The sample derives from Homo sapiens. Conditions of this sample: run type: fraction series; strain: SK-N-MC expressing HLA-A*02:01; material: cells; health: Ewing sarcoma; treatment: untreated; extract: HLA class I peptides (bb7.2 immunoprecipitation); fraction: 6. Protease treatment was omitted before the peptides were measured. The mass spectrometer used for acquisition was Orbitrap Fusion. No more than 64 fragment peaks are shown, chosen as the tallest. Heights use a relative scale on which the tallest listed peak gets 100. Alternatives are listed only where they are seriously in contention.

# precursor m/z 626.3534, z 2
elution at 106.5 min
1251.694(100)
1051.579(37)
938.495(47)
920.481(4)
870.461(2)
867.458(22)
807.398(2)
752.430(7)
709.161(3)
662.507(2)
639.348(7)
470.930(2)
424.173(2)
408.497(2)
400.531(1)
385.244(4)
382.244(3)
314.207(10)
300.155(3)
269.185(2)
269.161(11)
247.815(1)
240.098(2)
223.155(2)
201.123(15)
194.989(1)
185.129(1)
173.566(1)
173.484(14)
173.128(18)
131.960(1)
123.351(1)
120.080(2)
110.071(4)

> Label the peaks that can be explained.
1251.69: prec, 938.50: y8, 1051.58: y9, 867.46: y7, 173.13: a2, 201.12: b2, 269.16: y2, 314.21: b3, 639.35: y5, 752.43: y6, 920.48: y8-H2O, 110.07: H immonium, 385.24: b4, 300.16: internal IAD, 382.24: y3, 870.46: b8, 185.13: internal IA

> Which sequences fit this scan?
SLIADLEQLHL (99%)

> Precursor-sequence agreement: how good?
The m/z calculates to 626.3508, so the error is +4.1 ppm.

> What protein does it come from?
Filamin-binding LIM protein 1 (FBLIM1, Q8WUP2), residues 128 to 138.

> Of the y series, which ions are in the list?
y2, y3, y5, y6, y7, y8 and y9.

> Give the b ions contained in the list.
b2, b3, b4 and b8.